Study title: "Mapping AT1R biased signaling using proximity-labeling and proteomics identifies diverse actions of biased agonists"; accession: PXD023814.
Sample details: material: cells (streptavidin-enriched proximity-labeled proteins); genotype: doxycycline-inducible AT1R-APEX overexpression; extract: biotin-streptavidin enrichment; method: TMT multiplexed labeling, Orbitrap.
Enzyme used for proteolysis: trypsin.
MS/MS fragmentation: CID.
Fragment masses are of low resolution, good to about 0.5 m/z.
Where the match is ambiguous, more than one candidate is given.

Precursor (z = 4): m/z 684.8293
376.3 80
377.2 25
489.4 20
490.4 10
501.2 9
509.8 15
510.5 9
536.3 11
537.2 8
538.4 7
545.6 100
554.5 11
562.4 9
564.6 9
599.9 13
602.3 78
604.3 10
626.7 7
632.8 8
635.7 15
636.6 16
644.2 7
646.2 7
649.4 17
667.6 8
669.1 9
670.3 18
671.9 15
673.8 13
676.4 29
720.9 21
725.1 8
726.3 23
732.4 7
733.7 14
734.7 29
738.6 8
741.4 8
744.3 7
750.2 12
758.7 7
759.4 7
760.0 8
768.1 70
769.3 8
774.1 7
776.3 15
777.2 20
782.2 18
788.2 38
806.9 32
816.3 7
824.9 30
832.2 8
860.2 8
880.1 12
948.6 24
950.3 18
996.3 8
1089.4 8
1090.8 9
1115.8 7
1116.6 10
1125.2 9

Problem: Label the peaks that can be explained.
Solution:
ion	m/z
y1	376.3
y11++	768.1
y1 isotope	377.2
y2	489.4
b11++	733.7
b13++	880.1
y8++	554.5
y3	604.3
y18++	1125.2
y13++	860.2
b11-H2O++	725.1
b6	832.2
b4	646.2

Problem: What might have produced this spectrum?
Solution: [+229.1629]-EESAADWALYTYEDGSDDLK[+229.1629] [99%]

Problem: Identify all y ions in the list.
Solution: y1, y2, y3, y8, y11, y13 and y18.

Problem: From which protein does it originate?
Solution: Drebrin (DBN1, Q16643), residues 23 to 42.